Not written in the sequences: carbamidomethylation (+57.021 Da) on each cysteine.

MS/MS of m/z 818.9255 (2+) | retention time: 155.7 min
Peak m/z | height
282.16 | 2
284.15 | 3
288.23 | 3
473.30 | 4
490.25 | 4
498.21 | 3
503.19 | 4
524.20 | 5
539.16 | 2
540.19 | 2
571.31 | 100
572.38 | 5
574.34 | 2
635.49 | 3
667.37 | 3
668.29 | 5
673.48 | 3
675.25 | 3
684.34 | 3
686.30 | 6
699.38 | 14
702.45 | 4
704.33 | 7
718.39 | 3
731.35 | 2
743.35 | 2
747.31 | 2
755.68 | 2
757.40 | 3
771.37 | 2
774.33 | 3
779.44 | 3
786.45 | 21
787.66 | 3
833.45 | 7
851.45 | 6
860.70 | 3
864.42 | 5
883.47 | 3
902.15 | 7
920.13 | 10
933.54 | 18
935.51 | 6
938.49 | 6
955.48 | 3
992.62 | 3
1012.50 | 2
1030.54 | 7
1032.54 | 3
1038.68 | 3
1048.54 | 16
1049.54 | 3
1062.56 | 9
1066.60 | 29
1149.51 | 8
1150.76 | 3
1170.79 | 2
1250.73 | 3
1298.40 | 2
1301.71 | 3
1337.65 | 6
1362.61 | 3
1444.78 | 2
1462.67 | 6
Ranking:
* SVLSTSEFSQPWLR | 99%
PTMs: none
Calculated monoisotopic mass: 1635.8257 Da
Precursor mass error: +6.6 ppm
Intensity explained: 65%
Bonds covered: 10 of 13
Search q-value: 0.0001
Precursor neutral mass: 1635.836 Da
Residues the ladder does not order: S1-L3, P11-W12
Fragment matches:
282.16	b(3)-H2O
288.23	y(2)
571.31	y(4)
572.38	y(4) isotope
686.30	b(7)-H2O
699.38	y(5)
704.33	b(7)
786.45	y(6)
833.45	b(8)-H2O
851.45	b(8)
933.54	y(7)
938.49	b(9)
1048.54	b(10)-H2O
1062.56	y(8)
1066.60	b(10)
1149.51	y(9)
1250.73	y(10)
1337.65	y(11)
1444.78	b(13)-H2O
1462.67	b(13)

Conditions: Origin (species): Leishmania donovani. Experimental condition: strain: HU3; material: promastigote cells; time: mid-logarithmic growth phase; medium: RPMI with 10% fetal bovine serum and hemin. Protease for the digest: trypsin. The instrument was LTQ Orbitrap Velos. The fragment scans are low resolution (about ±0.5 m/z).